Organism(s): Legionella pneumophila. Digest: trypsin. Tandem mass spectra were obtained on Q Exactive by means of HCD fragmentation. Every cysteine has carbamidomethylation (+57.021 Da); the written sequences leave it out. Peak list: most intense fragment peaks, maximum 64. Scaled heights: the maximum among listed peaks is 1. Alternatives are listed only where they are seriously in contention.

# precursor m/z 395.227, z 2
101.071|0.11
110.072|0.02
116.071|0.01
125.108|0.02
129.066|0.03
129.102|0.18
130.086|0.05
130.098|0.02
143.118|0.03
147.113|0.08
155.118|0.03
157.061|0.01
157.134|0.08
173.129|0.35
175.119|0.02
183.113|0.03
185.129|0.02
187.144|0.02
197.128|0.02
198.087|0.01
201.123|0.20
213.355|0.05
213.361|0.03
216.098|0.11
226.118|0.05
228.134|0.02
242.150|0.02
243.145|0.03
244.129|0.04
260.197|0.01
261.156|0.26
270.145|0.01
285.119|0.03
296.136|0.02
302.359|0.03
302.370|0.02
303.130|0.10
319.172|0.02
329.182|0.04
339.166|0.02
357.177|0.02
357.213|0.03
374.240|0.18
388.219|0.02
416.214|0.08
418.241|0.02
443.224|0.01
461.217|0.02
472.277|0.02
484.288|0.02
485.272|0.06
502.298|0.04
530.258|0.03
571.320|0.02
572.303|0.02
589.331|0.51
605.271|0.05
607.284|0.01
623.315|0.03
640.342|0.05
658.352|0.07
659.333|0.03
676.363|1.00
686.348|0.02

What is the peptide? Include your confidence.
ISSQLNK (99%)

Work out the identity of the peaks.
imm. Q at 101.071; y1-H2O at 129.102; y1-NH3 at 130.086; y1 at 147.113; a2 at 173.129; b2-H2O at 183.113; int SQ-H2O at 198.087; b2 at 201.123; int SQ at 216.098; int LN at 228.134; int QL at 242.150; y2-H2O at 243.145; y2-NH3 at 244.129; y2 at 261.156; b3-H2O at 270.145; int SSQ-H2O at 285.119; int SSQ at 303.130; int SQL at 329.182; y3-NH3 at 357.213; y3 at 374.240; a4 at 388.219; b4 at 416.214; int SQLN at 443.224; y4-H2O at 484.288; y4-NH3 at 485.272; y4 at 502.298; y5-H2O at 571.320; y5-NH3 at 572.303; y5 at 589.331; y6-H2O at 658.352; y6-NH3 at 659.333; y6 at 676.363

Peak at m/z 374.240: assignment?
At m/z 374.240: y3, corresponding to the last 3 residues (LNK), charge 1+.